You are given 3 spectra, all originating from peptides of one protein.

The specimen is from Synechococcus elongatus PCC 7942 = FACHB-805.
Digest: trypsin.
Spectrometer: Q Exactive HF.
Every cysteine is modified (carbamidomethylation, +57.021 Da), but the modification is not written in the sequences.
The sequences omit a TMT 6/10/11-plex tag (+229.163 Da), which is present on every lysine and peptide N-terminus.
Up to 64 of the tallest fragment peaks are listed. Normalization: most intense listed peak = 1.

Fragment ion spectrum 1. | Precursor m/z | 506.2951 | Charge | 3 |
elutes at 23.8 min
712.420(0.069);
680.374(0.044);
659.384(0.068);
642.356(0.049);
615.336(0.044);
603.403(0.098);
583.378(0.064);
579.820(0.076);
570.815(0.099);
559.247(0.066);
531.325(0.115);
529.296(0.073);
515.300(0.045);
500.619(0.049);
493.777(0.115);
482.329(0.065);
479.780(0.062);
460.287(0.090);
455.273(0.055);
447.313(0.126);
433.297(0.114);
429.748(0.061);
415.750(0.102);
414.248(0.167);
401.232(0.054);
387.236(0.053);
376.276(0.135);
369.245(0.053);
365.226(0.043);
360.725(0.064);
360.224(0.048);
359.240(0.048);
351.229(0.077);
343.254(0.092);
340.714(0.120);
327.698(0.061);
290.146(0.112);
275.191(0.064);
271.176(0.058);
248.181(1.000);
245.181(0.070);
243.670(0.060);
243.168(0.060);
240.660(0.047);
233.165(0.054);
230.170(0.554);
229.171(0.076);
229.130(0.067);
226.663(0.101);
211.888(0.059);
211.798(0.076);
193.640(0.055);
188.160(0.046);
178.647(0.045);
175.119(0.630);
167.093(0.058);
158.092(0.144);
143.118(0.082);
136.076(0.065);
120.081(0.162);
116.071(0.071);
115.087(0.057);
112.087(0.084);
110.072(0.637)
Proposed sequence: RITEEQATALR
Est. probability: 0.99
Fragment annotation:
712.420(0.069) = b4-NH3+;
680.374(0.044) = ?;
659.384(0.068) = y6+;
642.356(0.049) = y6-NH3+;
615.336(0.044) = b9++;
603.403(0.098) = ?;
583.378(0.064) = b3-NH3+;
579.820(0.076) = b8++;
570.815(0.099) = b8-H2O++;
559.247(0.066) = ?;
531.325(0.115) = y5+;
529.296(0.073) = b7++;
515.300(0.045) = ?;
500.619(0.049) = p-NH3+++;
493.777(0.115) = b6++;
482.329(0.065) = b2-NH3+;
479.780(0.062) = ?;
460.287(0.090) = y4+;
455.273(0.055) = ?;
447.313(0.126) = ?;
433.297(0.114) = ?;
429.748(0.061) = b5++;
415.750(0.102) = ?;
414.248(0.167) = ?;
401.232(0.054) = ?;
387.236(0.053) = ?;
376.276(0.135) = ?;
369.245(0.053) = ?;
365.226(0.043) = b4++;
360.725(0.064) = ?;
360.224(0.048) = ?;
359.240(0.048) = y3+;
351.229(0.077) = ?;
343.254(0.092) = ?;
340.714(0.120) = ?;
327.698(0.061) = ?;
290.146(0.112) = ?;
275.191(0.064) = ?;
271.176(0.058) = y2-NH3+;
248.181(1.000) = ?;
245.181(0.070) = ?;
243.670(0.060) = ?;
243.168(0.060) = ?;
240.660(0.047) = ?;
233.165(0.054) = ?;
230.170(0.554) = cleaved tag;
229.171(0.076) = ?;
229.130(0.067) = ?;
226.663(0.101) = ?;
211.888(0.059) = ?;
211.798(0.076) = ?;
193.640(0.055) = b1++;
188.160(0.046) = ?;
178.647(0.045) = ?;
175.119(0.630) = y1+;
167.093(0.058) = ?;
158.092(0.144) = y1-NH3+;
143.118(0.082) = ?;
136.076(0.065) = ?;
120.081(0.162) = ?;
116.071(0.071) = ?;
115.087(0.057) = ?;
112.087(0.084) = immonium R-NH3;
110.072(0.637) = ?

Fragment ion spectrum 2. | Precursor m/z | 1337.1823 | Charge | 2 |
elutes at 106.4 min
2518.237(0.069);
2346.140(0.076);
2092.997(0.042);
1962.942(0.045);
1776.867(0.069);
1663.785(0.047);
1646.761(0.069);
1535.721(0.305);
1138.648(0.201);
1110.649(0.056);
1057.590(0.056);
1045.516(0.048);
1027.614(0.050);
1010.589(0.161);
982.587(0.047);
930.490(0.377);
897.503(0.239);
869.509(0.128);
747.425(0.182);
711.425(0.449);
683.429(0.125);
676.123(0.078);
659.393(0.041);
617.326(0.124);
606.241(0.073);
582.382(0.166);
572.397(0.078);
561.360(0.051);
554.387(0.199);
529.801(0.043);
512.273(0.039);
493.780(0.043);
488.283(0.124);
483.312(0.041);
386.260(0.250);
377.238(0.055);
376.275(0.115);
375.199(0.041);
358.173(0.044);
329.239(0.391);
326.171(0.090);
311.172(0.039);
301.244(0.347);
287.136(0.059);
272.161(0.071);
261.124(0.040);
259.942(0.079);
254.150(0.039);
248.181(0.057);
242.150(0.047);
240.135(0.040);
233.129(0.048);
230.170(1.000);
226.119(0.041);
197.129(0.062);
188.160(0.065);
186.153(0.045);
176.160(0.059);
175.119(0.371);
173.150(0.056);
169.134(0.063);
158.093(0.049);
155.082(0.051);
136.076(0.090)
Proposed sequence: VGPVEWLQPYTEDALEELAER
Est. probability: 0.99
Fragment annotation:
2518.237(0.069) = ?;
2346.140(0.076) = ?;
2092.997(0.042) = ?;
1962.942(0.045) = y16+;
1776.867(0.069) = y15+;
1663.785(0.047) = y14+;
1646.761(0.069) = y14-NH3+;
1535.721(0.305) = y13+;
1138.648(0.201) = b8+;
1110.649(0.056) = a8+;
1057.590(0.056) = ?;
1045.516(0.048) = y9+;
1027.614(0.050) = ?;
1010.589(0.161) = b7+;
982.587(0.047) = a7+;
930.490(0.377) = y8+;
897.503(0.239) = b6+;
869.509(0.128) = a6+;
747.425(0.182) = ?;
711.425(0.449) = b5+;
683.429(0.125) = a5+;
676.123(0.078) = ?;
659.393(0.041) = ?;
617.326(0.124) = y5+;
606.241(0.073) = internal-PYTED;
582.382(0.166) = b4+;
572.397(0.078) = ?;
561.360(0.051) = ?;
554.387(0.199) = a4+;
529.801(0.043) = ?;
512.273(0.039) = ?;
493.780(0.043) = ?;
488.283(0.124) = y4+;
483.312(0.041) = b3+;
386.260(0.250) = b2+;
377.238(0.055) = ?;
376.275(0.115) = ?;
375.199(0.041) = y3+;
358.173(0.044) = y3-NH3+;
329.239(0.391) = b1+;
326.171(0.090) = internal-PVE;
311.172(0.039) = ?;
301.244(0.347) = a1+;
287.136(0.059) = y2-NH3+;
272.161(0.071) = ?;
261.124(0.040) = internal-PY;
259.942(0.079) = ?;
254.150(0.039) = internal-GPV;
248.181(0.057) = ?;
242.150(0.047) = internal-LQ;
240.135(0.040) = ?;
233.129(0.048) = internal-PY-CO;
230.170(1.000) = cleaved tag;
226.119(0.041) = internal-QP;
197.129(0.062) = internal-PV;
188.160(0.065) = ?;
186.153(0.045) = ?;
176.160(0.059) = ?;
175.119(0.371) = y1+;
173.150(0.056) = ?;
169.134(0.063) = internal-PV-CO;
158.093(0.049) = y1-NH3+;
155.082(0.051) = internal-GP;
136.076(0.090) = immonium Y

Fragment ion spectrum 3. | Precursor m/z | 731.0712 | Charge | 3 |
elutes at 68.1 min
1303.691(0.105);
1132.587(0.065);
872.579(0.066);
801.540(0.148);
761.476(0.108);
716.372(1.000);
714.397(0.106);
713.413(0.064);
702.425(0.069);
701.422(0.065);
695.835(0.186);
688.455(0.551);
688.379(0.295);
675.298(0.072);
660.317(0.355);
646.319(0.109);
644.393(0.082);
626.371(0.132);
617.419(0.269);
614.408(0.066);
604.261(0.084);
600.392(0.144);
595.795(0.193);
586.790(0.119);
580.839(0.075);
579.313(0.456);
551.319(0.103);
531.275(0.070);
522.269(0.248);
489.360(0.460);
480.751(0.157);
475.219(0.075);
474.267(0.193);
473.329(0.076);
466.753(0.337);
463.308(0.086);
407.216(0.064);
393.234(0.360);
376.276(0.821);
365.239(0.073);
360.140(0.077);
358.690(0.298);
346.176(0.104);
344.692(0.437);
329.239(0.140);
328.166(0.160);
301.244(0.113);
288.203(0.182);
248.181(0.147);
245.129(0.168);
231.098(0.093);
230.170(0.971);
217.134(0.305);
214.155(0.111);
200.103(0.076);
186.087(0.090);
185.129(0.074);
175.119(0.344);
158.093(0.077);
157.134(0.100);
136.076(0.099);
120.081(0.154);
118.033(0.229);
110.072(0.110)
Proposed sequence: YWHPFTEEAIAQIK
Est. probability: 0.99
Fragment annotation:
1303.691(0.105) = ?;
1132.587(0.065) = ?;
872.579(0.066) = y6+;
801.540(0.148) = y5+;
761.476(0.108) = ?;
716.372(1.000) = b3+;
714.397(0.106) = ?;
713.413(0.064) = ?;
702.425(0.069) = ?;
701.422(0.065) = ?;
695.835(0.186) = b9++;
688.455(0.551) = y4+;
688.379(0.295) = a3+;
675.298(0.072) = internal-PFTEEA;
660.317(0.355) = b8++;
646.319(0.109) = ?;
644.393(0.082) = ?;
626.371(0.132) = ?;
617.419(0.269) = y3+;
614.408(0.066) = ?;
604.261(0.084) = internal-PFTEE;
600.392(0.144) = y3-NH3+;
595.795(0.193) = b7++;
586.790(0.119) = b7-H2O++;
580.839(0.075) = ?;
579.313(0.456) = b2+;
551.319(0.103) = a2+;
531.275(0.070) = b6++;
522.269(0.248) = b6-H2O++;
489.360(0.460) = y2+;
480.751(0.157) = b5++;
475.219(0.075) = internal-PFTE;
474.267(0.193) = ?;
473.329(0.076) = ?;
466.753(0.337) = ?;
463.308(0.086) = ?;
407.216(0.064) = b4++;
393.234(0.360) = b1+;
376.276(0.821) = y1+;
365.239(0.073) = a1+;
360.140(0.077) = internal-TEE;
358.690(0.298) = b3++;
346.176(0.104) = internal-PFT;
344.692(0.437) = ?;
329.239(0.140) = ?;
328.166(0.160) = internal-PFT-H2O;
301.244(0.113) = ?;
288.203(0.182) = ?;
248.181(0.147) = ?;
245.129(0.168) = internal-PF;
231.098(0.093) = internal-TE;
230.170(0.971) = cleaved tag;
217.134(0.305) = internal-PF-CO;
214.155(0.111) = ?;
200.103(0.076) = internal-AQ;
186.087(0.090) = ?;
185.129(0.074) = internal-AI;
175.119(0.344) = ?;
158.093(0.077) = ?;
157.134(0.100) = internal-AI-CO;
136.076(0.099) = immonium Y;
120.081(0.154) = immonium F;
118.033(0.229) = ?;
110.072(0.110) = immonium H

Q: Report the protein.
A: Ferrochelatase (hemH, Q31S00).

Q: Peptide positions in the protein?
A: RITEEQATALR (72-82), YWHPFTEEAIAQIK (100-113), VGPVEWLQPYTEDALEELAER (239-259).

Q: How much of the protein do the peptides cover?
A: Coverage by residue: 46 of 387 (12%).